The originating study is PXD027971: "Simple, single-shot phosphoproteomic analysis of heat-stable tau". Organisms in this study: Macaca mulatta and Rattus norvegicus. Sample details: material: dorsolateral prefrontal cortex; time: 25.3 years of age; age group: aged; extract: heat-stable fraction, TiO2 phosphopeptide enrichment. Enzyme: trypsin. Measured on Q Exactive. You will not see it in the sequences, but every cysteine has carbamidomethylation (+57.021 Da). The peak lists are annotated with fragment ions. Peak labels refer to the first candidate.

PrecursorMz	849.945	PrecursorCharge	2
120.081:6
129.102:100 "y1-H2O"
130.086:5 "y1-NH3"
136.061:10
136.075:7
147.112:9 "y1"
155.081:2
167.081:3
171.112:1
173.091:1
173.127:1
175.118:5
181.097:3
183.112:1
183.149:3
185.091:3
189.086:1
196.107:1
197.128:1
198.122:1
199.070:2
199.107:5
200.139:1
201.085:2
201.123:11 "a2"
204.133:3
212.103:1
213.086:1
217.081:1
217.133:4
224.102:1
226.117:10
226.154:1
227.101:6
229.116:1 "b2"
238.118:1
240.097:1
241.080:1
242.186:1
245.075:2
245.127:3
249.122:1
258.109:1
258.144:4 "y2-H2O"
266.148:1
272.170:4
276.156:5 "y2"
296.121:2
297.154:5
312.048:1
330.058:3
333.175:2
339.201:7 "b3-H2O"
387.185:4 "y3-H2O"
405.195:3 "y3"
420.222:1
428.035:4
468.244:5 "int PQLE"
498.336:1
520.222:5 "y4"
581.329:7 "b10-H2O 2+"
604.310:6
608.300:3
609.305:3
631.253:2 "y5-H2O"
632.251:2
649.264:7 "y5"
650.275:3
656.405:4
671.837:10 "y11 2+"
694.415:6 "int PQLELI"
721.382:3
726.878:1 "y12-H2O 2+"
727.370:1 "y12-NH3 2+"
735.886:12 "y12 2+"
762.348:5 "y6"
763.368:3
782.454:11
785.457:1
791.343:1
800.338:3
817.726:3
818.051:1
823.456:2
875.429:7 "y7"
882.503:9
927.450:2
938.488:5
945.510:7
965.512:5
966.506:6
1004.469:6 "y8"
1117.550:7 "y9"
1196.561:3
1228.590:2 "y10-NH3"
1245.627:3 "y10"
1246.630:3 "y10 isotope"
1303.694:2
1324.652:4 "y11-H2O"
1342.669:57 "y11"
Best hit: DIKPQLELIEDEEK [confident]
Modifications: none
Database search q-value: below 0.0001
Precursor neutral mass: 1697.875 Da
Stretches of unproven order: D1-I2